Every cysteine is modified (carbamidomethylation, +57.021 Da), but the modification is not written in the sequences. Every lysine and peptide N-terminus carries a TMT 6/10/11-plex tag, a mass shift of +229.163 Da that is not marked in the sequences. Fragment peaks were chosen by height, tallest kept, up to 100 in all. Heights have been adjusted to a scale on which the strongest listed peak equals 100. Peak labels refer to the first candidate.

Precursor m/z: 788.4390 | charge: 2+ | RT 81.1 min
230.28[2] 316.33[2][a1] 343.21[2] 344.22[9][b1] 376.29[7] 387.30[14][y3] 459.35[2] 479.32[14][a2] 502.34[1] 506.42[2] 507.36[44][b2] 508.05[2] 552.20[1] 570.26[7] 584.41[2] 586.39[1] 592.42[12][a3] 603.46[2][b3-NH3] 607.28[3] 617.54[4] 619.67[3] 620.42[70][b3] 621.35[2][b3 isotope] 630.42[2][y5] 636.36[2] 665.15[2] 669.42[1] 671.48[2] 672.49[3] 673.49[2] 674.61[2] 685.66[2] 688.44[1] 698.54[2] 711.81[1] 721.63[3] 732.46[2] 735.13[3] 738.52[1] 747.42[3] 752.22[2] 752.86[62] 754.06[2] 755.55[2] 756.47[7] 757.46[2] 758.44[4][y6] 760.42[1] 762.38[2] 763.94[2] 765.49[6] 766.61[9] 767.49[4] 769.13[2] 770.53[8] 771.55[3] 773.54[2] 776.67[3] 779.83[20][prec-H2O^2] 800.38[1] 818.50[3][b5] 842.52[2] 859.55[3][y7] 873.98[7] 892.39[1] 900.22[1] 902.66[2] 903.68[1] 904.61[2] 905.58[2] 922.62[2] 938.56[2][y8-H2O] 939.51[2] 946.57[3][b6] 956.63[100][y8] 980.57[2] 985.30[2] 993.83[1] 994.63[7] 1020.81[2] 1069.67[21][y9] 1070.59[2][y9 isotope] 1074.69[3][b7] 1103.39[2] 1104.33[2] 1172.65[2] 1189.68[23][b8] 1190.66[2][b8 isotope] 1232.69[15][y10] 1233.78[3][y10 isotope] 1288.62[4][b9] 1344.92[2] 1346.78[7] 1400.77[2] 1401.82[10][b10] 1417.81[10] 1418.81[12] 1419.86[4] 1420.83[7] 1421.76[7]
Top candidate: NYIPTQQDVLR
Match probability: 99%
Precursor mass error: +1.0 ppm
Intensity explained: 58%
Precursor neutral mass: 1574.863 Da
Termini: one end was not made by the enzyme

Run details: The material is from Homo sapiens. Recorded for this sample: run type: fraction series; strain: Jurkat; material: cells; health: T-cell acute lymphoblastic leukemia cell line; time: 4 hours; tmt channels: vehicle (DMSO) x3, ALV1 1 µM, ALV2 1 µM; fraction: 22. Digestion was done with trypsin. How were the spectra acquired? On Orbitrap Fusion Lumos, using CID. Fragment m/z values are accurate only to about 0.5.